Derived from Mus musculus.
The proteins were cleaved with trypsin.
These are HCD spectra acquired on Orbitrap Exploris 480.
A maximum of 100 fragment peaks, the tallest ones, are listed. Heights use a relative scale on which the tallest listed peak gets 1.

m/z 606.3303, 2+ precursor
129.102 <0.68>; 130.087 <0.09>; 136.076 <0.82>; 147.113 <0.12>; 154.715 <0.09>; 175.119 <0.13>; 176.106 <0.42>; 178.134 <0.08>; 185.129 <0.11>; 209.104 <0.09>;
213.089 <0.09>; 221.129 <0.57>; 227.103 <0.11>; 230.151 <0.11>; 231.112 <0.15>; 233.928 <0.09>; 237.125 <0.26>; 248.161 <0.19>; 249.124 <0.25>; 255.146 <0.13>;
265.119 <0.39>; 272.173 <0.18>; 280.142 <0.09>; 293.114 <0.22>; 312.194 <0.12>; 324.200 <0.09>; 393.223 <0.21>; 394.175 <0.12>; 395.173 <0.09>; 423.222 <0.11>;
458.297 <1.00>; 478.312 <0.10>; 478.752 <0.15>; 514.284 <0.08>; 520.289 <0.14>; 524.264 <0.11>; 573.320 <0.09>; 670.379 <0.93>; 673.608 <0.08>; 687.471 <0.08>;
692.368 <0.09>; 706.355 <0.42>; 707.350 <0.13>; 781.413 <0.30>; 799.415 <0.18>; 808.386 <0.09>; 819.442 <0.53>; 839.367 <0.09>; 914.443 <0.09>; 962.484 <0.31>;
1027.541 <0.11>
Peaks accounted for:
175.119	y1
185.129	b2
255.146	y2-NH3
272.173	y2
393.223	b4
478.752	y8^2
520.289	y4
692.368	b7
706.355	y6
819.442	y7
1027.541	y9
Possible identities:
1. IAAHLADFTPR (confidence 0.99)
Modifications: none; Elemental formula: C55H86N16O15; Monoisotopic mass: 1210.6459 Da; Intensity explained: 20%; Bond coverage: 7 of 10; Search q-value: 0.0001; Neutral mass: 1210.646 Da